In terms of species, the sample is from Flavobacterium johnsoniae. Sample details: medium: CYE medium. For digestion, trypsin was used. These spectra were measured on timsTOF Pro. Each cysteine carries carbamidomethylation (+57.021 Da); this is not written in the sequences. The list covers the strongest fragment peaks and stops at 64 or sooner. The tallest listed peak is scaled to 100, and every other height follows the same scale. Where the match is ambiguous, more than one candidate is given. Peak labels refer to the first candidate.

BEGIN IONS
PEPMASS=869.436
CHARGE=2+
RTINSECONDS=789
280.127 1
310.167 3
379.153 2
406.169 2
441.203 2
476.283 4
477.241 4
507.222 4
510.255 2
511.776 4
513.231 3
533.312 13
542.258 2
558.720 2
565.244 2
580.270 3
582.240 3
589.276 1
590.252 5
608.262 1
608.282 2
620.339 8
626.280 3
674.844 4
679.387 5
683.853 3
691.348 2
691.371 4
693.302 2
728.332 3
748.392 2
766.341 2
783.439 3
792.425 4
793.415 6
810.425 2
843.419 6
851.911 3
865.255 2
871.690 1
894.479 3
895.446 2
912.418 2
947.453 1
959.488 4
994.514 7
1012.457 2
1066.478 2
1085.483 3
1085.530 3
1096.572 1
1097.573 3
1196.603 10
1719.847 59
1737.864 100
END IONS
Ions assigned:
476.283 → y4
533.312 → y5 +G
620.339 → y6 +S
691.371 → y7 +A
792.425 → y8 +T
994.514 → y10 +TT
1196.603 → y12 +TT
441.203 → b5
542.258 → b6 +T
683.853 → y14-H2O++
280.127 → b3-NH3
626.280 → b7-NH3
1737.864 → precursor
Best hit: QPAGSTTTTTTASGTTVR - high
Modified residues: none; Explained intensity: 49%; Bond coverage: 8 of 17; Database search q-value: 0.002; Organism: Flavobacterium johnsoniae; Termini: one end was not made by the enzyme; Order taken from the database: Q1-S5, T15-R18